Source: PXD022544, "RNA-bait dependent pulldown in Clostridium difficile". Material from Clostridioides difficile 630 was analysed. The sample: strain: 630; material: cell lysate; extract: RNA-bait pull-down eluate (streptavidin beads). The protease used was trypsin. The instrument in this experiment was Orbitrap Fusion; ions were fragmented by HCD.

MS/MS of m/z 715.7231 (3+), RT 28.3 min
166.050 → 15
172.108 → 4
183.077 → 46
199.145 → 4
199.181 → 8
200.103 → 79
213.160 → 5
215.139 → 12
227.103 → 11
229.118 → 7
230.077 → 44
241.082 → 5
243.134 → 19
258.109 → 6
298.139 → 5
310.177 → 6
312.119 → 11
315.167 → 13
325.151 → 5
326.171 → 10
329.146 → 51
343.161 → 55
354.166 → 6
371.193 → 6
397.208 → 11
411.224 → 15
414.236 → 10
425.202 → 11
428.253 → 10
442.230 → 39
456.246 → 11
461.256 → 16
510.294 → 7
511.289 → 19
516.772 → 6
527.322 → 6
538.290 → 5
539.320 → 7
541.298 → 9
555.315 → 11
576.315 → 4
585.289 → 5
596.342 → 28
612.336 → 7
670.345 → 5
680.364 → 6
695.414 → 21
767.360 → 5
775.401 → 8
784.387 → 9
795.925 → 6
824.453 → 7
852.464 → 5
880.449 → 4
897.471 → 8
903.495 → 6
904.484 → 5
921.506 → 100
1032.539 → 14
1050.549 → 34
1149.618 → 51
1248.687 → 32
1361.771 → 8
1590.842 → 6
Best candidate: AQELIN(deam)NIVVEPEVGKTYK
Probability: 0.85
Alternatives: AQELINN(deam)IVVEPEVGKTYK (prob. 0.15)
Matched intensity: 88%
Bonds covered: 16 of 18
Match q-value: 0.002
Protein match: Polyribonucleotide nucleotidyltransferase (pnp, Q18BI4)
Protein positions: 610-628
Organism: Clostridioides difficile
Precursor neutral mass: 2144.147 Da
Stretches of unproven order: A1-Q2, Y18-K19
Peak annotations under the best match:
166.050 → 15 [?]
172.108 → 4 [a2]
183.077 → 46 [b2-NH3]
199.145 → 4 [int VV]
199.181 → 8 [?]
200.103 → 79 [b2]
213.160 → 5 [int IV]
215.139 → 12 [int EL-CO]
227.103 → 11 [int EP]
229.118 → 7 [int IN(deam)]
230.077 → 44 [int N(deam)N]
241.082 → 5 [?]
243.134 → 19 [int EL]
258.109 → 6 [int QE]
298.139 → 5 [?]
310.177 → 6 [y2]
312.119 → 11 [b3-NH3]
315.167 → 13 [?]
325.151 → 5 [?]
326.171 → 10 [int VEP]
329.146 → 51 [b3]
343.161 → 55 [int IN(deam)N]
354.166 → 6 [?]
371.193 → 6 [int QEL]
397.208 → 11 [?]
411.224 → 15 [y3]
414.236 → 10 [a4]
425.202 → 11 [b4-NH3]
428.253 → 10 [?]
442.230 → 39 [b4]
456.246 → 11 [int LIN(deam)N]
461.256 → 16 [y8 2+]
510.294 → 7 [?]
511.289 → 19 [int PEVGK]
516.772 → 6 [y9-H2O 2+]
527.322 → 6 [a5]
538.290 → 5 [b5-NH3]
539.320 → 7 [y4]
541.298 → 9 [?]
555.315 → 11 [b5]
576.315 → 4 [?]
585.289 → 5 [?]
596.342 → 28 [y5]
612.336 → 7 [int PEVGKT]
670.345 → 5 [b6]
680.364 → 6 [?]
695.414 → 21 [y6]
767.360 → 5 [b7-NH3]
775.401 → 8 [?]
784.387 → 9 [b7]
795.925 → 6 [y14 2+]
824.453 → 7 [y7]
852.464 → 5 [y15 2+]
880.449 → 4 [b8-NH3]
897.471 → 8 [b8]
903.495 → 6 [y8-H2O]
904.484 → 5 [y8-NH3]
921.506 → 100 [y8]
1032.539 → 14 [y9-H2O]
1050.549 → 34 [y9]
1149.618 → 51 [y10]
1248.687 → 32 [y11]
1361.771 → 8 [y12]
1590.842 → 6 [y14]